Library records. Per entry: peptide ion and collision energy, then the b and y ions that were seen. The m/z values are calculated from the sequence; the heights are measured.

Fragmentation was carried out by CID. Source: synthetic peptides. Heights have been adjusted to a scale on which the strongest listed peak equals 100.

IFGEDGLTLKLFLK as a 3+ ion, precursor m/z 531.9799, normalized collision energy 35
147.1128 : 1 [y1]
204.1363 : 1 [y3(2+)]
261.1598 : 6 [b2]
318.1812 : 1 [b3]
324.7258 : 1 [y5(2+)]
381.2678 : 1 [y6(2+)]
407.2653 : 1 [y3]
431.7917 : 1 [y7(2+)]
447.2238 : 1 [b4]
488.3337 : 1 [y8(2+)]
516.8444 : 2 [y9(2+)]
520.3494 : 1 [y4]
537.7951 : 1 [b10(2+)]
562.2507 : 1 [b5]
574.3579 : 2 [y10(2+)]
594.3372 : 1 [b11(2+)]
619.2722 : 1 [b6]
638.8792 : 1 [y11(2+)]
648.4443 : 1 [y5]
667.8714 : 100 [b12(2+)]
724.4134 : 1 [b13(2+)]
732.3563 : 1 [b7]
740.9241 : 26 [y13(2+)]
761.5284 : 1 [y6]
833.4039 : 1 [b8]
862.5760 : 1 [y7]
946.4880 : 1 [b9]
975.6601 : 1 [y8]
1032.6815 : 1 [y9]
1074.5830 : 1 [b10]
1147.7085 : 1 [y10]
1187.6670 : 1 [b11]
1334.7355 : 1 [b12]

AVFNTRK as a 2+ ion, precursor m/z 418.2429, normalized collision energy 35
147.1128 : 5 [y1]
171.1128 : 13 [b2]
303.2139 : 4 [y2]
318.1812 : 5 [b3]
333.1901 : 100 [y5(2+)]
345.1901 : 2 [b6(2+)]
382.7243 : 17 [y6(2+)]
404.2616 : 11 [y3]
432.2242 : 2 [b4]
518.3045 : 26 [y4]
533.2719 : 2 [b5]
665.3729 : 66 [y5]
689.3729 : 13 [b6]
764.4413 : 1 [y6]

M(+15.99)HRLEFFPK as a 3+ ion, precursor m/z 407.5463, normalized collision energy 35
143.0544 : 1 [b2(2+)]
147.1128 : 11 [y1]
221.1050 : 23 [b3(2+)]
244.1656 : 18 [y2]
269.6548 : 3 [y4(2+)]
277.6470 : 10 [b4(2+)]
285.1016 : 12 [b2]
334.1761 : 1 [y5(2+)]
342.1683 : 33 [b5(2+)]
391.2340 : 15 [y3]
415.7025 : 31 [b6(2+)]
441.2027 : 8 [b3]
468.7687 : 60 [y7(2+)]
489.2367 : 100 [b7(2+)]
537.2982 : 93 [y8(2+)]
537.7631 : 93 [b8(2+)]
538.3024 : 39 [y4]
554.2867 : 3 [b4]
667.3450 : 11 [y5]
683.3293 : 5 [b5]
780.4291 : 5 [y6]
830.3978 : 10 [b6]
977.4662 : 19 [b7]

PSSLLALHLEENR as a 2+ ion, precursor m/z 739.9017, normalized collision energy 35
272.1241 : 8 [b3]
289.1619 : 17 [y2]
385.2082 : 12 [b4]
399.1987 : 1 [y6(2+)]
410.2398 : 1 [b8(2+)]
418.2045 : 19 [y3]
491.2592 : 2 [y8(2+)]
498.2922 : 12 [b5]
531.3031 : 3 [b10(2+)]
547.2471 : 29 [y4]
569.3293 : 26 [b6]
595.8244 : 3 [b11(2+)]
604.3433 : 12 [y10(2+)]
647.8593 : 20 [y11(2+)]
652.8459 : 1 [b12(2+)]
660.3311 : 42 [y5]
682.4134 : 29 [b7]
691.3754 : 8 [y12(2+)]
797.3900 : 100 [y6]
819.4723 : 25 [b8]
910.4741 : 65 [y7]
932.5564 : 23 [b9]
981.5112 : 77 [y8]
1061.5990 : 14 [b10]
1094.5953 : 28 [y9]
1190.6416 : 21 [b11]
1207.6793 : 6 [y10]
1294.7114 : 2 [y11]
1304.6844 : 6 [b12]
1381.7434 : 1 [y12]

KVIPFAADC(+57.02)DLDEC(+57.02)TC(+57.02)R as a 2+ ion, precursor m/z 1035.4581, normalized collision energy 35
335.1496 : 3 [y2]
341.2547 : 28 [b3]
421.7422 : 3 [b8(2+)]
436.1973 : 7 [y3]
438.3075 : 3 [b4]
559.2710 : 1 [b10(2+)]
585.3759 : 9 [b5]
596.2279 : 18 [y4]
656.4130 : 16 [b6]
673.3265 : 3 [b12(2+)]
725.2705 : 100 [y5]
727.4501 : 45 [b7]
743.2738 : 22 [y12(2+)]
816.8080 : 4 [y13(2+)]
840.2975 : 27 [y6]
842.4771 : 77 [b8]
921.8764 : 22 [y15(2+)]
948.4023 : 7 [b16(2+)]
953.3815 : 49 [y7]
971.4106 : 8 [y16(2+)]
1002.5077 : 8 [b9]
1068.4084 : 17 [y8]
1117.5347 : 26 [b10]
1228.4391 : 55 [y9]
1230.6188 : 43 [b11]
1343.4661 : 23 [y10]
1345.6456 : 70 [b12]
1414.5032 : 27 [y11]
1474.6882 : 2 [b13]
1485.5403 : 16 [y12]
1632.6088 : 3 [y13]
1634.7189 : 12 [b14]
1729.6615 : 59 [y14]
1735.7666 : 2 [b15]

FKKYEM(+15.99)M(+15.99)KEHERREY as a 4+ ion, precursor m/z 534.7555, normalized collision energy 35
182.0812 : 1 [y1]
208.4468 : 1 [y4(3+)]
232.7954 : 1 [b5(3+)]
234.1161 : 1 [y3(2+)]
276.1707 : 9 [b2]
281.8072 : 1 [b6(3+)]
297.1473 : 1 [y6(3+)]
311.1237 : 1 [y2]
312.1666 : 7 [y4(2+)]
340.1616 : 1 [y7(3+)]
348.6894 : 1 [b5(2+)]
376.6879 : 1 [y5(2+)]
382.8599 : 1 [y8(3+)]
404.2656 : 1 [b3]
416.5315 : 1 [b9(3+)]
422.2071 : 1 [b6(2+)]
431.8717 : 3 [y9(3+)]
445.2174 : 10 [y6(2+)]
462.2178 : 4 [b10(3+)]
467.2249 : 1 [y3]
480.8835 : 9 [y10(3+)]
495.7248 : 2 [b7(2+)]
509.7387 : 6 [y7(2+)]
557.2657 : 11 [b12(3+)]
559.7723 : 1 [b8(2+)]
573.7861 : 5 [y8(2+)]
578.2521 : 17 [y12(3+)]
609.2994 : 2 [b13(3+)]
620.9504 : 100 [y13(3+)]
623.3260 : 1 [y4]
624.2936 : 3 [b9(2+)]
647.3038 : 3 [y9(2+)]
652.3136 : 2 [b14(3+)]
663.6487 : 14 [y14(3+)]
692.8231 : 1 [b10(2+)]
696.3715 : 2 [b5]
720.8215 : 3 [y10(2+)]
752.3686 : 1 [y5]
757.3444 : 2 [b11(2+)]
785.3428 : 2 [y11(2+)]
835.3949 : 6 [b12(2+)]
843.4069 : 1 [b6]
866.8745 : 6 [y12(2+)]
930.9220 : 1 [y13(2+)]
990.4423 : 1 [b7]
1018.4701 : 1 [y7]

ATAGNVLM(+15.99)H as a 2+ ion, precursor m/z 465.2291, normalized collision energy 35
156.0768 : 11 [y1]
173.0921 : 27 [b2]
244.1292 : 2 [b3]
258.1360 : 1 [y4(2+)]
301.1506 : 6 [b4]
303.1122 : 16 [y2]
315.1574 : 3 [y5(2+)]
343.6682 : 3 [y6(2+)]
379.1867 : 64 [y7(2+)]
415.1936 : 8 [b5]
416.1962 : 79 [y3]
429.7105 : 29 [y8(2+)]
514.2620 : 13 [b6]
515.2646 : 30 [y4]
627.3461 : 3 [b7]
629.3076 : 22 [y5]
686.3290 : 58 [y6]
757.3661 : 100 [y7]
774.3815 : 4 [b8]
858.4138 : 1 [y8]

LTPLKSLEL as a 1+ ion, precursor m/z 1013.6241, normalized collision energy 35
312.1918 : 1 [b3]
374.2286 : 1 [y3]
425.2758 : 3 [b4]
461.2606 : 1 [y4]
553.3708 : 7 [b5]
589.3555 : 14 [y5]
640.4028 : 18 [b6]
702.4396 : 2 [y6]
753.4869 : 43 [b7]
799.4924 : 100 [y7]
882.5295 : 85 [b8]
900.5400 : 8 [y8]

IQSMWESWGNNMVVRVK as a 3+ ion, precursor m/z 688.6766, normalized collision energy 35
242.1499 : 4 [b2]
246.1812 : 1 [y2]
251.1790 : 1 [y4(2+)]
329.1819 : 1 [b3]
366.2335 : 1 [y6(2+)]
402.2823 : 1 [y3]
423.2549 : 1 [y7(2+)]
460.2224 : 1 [b4]
480.2764 : 1 [y8(2+)]
501.3507 : 1 [y4]
508.7871 : 1 [y9(2+)]
600.4191 : 1 [y5]
601.8268 : 2 [y10(2+)]
645.3428 : 4 [y11(2+)]
646.3018 : 1 [b5]
709.8641 : 3 [y12(2+)]
731.4597 : 1 [y6]
775.3444 : 1 [b6]
802.9037 : 9 [y13(2+)]
845.5026 : 1 [y7]
862.3763 : 1 [b7]
868.4240 : 9 [y14(2+)]
909.9244 : 1 [b15(2+)]
911.9400 : 100 [y15(2+)]
959.4586 : 1 [b16(2+)]
959.5455 : 1 [y8]
975.9693 : 6 [y16(2+)]
1016.5670 : 1 [y9]
1048.4557 : 1 [b8]
1105.4772 : 1 [b9]
1202.6462 : 1 [y10]
1219.5200 : 1 [b10]
1289.6783 : 1 [y11]

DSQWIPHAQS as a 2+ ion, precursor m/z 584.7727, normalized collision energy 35
203.0663 : 2 [b2]
234.1084 : 1 [y2]
270.1323 : 2 [y5(2+)]
305.1456 : 1 [y3]
331.1248 : 6 [b3]
419.7140 : 1 [y7(2+)]
432.7036 : 1 [b7(2+)]
442.2045 : 3 [y4]
468.2221 : 3 [b8(2+)]
483.7432 : 25 [y8(2+)]
517.2042 : 32 [b4]
527.2593 : 16 [y9(2+)]
532.2514 : 44 [b9(2+)]
539.2573 : 100 [y5]
630.2882 : 51 [b5]
652.3413 : 31 [y6]
727.3409 : 3 [b6]
838.4206 : 31 [y7]
864.3999 : 1 [b7]
935.4370 : 2 [b8]
966.4792 : 3 [y8]
1053.5112 : 1 [y9]
1063.4956 : 1 [b9]